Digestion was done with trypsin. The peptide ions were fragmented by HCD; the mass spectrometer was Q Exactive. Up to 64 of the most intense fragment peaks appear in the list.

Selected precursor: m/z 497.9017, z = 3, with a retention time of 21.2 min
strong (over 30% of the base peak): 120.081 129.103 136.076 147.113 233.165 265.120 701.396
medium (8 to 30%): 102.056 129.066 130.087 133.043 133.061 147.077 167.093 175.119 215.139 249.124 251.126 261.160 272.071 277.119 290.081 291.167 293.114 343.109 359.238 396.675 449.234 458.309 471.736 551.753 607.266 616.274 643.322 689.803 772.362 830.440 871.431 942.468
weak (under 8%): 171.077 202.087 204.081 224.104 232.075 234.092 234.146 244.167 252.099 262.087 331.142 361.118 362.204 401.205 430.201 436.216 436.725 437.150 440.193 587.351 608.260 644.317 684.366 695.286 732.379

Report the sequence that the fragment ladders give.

Charge 3+ and m/z 497.9017 put the neutral mass of the precursor at 1490.683 Da.

y-ion series, C-terminus onward, starting at 19.018 (water plus a proton):
y1 147.113: +128.095 = K
y2 234.146: +87.033 = S
y3 291.167: +57.021 = G
y4 362.204: +71.037 = A
y5 449.234: +87.030 = S
y6 643.322: +194.088 = H(+57.02)
y7 772.362: +129.040 = E
y8 871.431: +99.069 = V
y9 942.468: +71.037 = A
Subtract the last y ion from the whole peptide (MH+): 549.22 = an unread stretch

That gives <gap 549.22>AVEH(cam)SAGSK; these steps do not settle the rest.

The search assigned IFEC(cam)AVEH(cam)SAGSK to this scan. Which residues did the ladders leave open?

The gap of 549.22 is IFEC(cam), calculated 549.226.
Peptide mass: 1490.682 Da (calculated).

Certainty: highly likely, 90%
Fragment assignments:
* 120.081 = imm F
* 233.165 = a2
* 129.103 = y1-18
* 147.113 = y1
* 249.124 = int. FE-28
* 551.753 = y10^2
* 130.087 = y1-17
* 129.066 = int. AG
* 133.043 = imm C(cam)
* 607.266 = y11-18^2
* 942.468 = y9
* 261.160 = b2
* 772.362 = y7
* 871.431 = y8
* 643.322 = y6
* 277.119 = int. FE
* 449.234 = y5
* 343.109 = int. EC(cam)A-18
* 616.274 = y11^2
* 471.736 = y9^2
* 102.056 = imm E
* 291.167 = y3
* 272.071 = int. EC(cam)-18
* 290.081 = int. EC(cam)
* 689.803 = y12^2
* 361.118 = int. EC(cam)A
* 437.150 = int. FEC(cam)
* 232.075 = int. C(cam)A
* 362.204 = y4
* 204.081 = int. C(cam)A-28
* 436.216 = y8^2
* 331.142 = int. C(cam)AV
* 262.087 = int. EC(cam)-28
* 234.146 = y2